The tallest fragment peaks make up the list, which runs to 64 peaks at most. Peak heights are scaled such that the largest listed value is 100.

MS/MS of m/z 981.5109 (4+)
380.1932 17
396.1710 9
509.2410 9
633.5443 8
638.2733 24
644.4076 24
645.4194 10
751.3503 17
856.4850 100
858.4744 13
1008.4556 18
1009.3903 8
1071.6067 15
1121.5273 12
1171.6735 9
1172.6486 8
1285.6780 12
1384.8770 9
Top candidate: unknown
Observed mass: 3922.014 Da

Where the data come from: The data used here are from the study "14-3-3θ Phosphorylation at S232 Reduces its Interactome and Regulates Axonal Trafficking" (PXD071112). The biological source of the sample is Mus musculus. Cleavage enzyme: trypsin. Precursors were fragmented using HCD; instrument: LTQ Orbitrap Velos.